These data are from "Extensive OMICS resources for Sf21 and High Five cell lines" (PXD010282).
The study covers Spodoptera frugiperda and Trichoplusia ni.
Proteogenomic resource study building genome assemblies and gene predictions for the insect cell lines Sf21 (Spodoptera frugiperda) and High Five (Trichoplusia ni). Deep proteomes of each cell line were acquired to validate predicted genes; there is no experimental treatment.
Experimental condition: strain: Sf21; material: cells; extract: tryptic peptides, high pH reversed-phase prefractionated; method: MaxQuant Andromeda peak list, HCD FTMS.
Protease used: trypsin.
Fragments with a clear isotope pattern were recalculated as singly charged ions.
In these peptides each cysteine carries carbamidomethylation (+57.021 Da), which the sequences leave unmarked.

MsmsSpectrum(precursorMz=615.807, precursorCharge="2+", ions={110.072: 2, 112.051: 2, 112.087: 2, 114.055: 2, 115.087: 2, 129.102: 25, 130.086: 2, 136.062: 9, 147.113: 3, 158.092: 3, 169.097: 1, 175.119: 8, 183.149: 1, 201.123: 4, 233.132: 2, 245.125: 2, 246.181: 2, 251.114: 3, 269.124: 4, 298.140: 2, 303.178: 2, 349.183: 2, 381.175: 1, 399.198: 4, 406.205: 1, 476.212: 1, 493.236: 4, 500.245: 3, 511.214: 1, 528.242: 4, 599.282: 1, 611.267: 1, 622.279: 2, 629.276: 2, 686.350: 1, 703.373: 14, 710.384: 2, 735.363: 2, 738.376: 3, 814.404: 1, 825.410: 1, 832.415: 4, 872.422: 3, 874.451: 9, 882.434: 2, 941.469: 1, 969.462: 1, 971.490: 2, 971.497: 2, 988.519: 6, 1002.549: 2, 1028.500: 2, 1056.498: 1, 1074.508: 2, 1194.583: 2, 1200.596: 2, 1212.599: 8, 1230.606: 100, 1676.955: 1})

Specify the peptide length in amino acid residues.
Number of residues: 11.

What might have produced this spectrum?
(ac)-AEREPISGSSR
Confidence in the match: confident

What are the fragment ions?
{"immonium R-NH3": 112.09, "b1": 114.06, "y1-NH3": 158.09, "y1": 175.12, "y2-NH3": 245.13, "y3": 349.18, "b3": 399.20, "y4": 406.21, "y5-NH3": 476.21, "y5": 493.24, "a4": 500.25, "b4-NH3": 511.21, "b4": 528.24, "y7-NH3": 686.35, "y7": 703.37, "a6": 710.38, "b6": 738.38, "y8-H2O": 814.40, "b7": 825.41, "y8": 832.42, "b8": 882.43, "a9": 941.47, "b9": 969.46, "y9-NH3": 971.49, "y9": 988.52, "a10": 1028.50, "b10": 1056.50, "precursor": 1230.61}